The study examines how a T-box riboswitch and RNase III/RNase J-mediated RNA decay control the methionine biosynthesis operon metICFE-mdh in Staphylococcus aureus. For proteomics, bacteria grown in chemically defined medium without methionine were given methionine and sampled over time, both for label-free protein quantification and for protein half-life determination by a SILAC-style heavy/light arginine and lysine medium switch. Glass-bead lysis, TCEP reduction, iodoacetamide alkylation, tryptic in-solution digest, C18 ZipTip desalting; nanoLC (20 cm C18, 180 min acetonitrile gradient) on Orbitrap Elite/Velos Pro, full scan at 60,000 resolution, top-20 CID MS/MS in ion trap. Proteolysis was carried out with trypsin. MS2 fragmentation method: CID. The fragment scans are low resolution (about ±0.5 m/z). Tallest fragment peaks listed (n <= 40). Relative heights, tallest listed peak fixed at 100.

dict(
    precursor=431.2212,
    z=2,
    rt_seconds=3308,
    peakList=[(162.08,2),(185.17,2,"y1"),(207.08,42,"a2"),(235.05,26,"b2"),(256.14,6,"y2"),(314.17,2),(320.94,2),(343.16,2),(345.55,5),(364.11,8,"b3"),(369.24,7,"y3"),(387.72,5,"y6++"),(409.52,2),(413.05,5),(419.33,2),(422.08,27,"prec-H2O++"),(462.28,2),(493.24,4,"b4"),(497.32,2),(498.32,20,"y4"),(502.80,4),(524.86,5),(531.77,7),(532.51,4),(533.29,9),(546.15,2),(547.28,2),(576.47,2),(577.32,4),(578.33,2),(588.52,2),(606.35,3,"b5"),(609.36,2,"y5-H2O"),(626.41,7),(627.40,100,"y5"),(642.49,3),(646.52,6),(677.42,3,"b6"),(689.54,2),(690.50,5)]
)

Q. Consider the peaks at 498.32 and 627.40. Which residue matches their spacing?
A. Observed difference: 129.08. Matching residue: glutamate (E). Residue mass: 129.04.

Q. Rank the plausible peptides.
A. SFEELAR(+10) - 99%

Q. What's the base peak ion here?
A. At m/z 627.40 the ion is y5, which denotes the last 5 residues (EELAR), charge 1+.

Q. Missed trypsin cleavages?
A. The peptide contains none.

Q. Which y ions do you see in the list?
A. y1, y2, y3, y4, y5 and y6.

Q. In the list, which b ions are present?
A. b2, b3, b4, b5 and b6.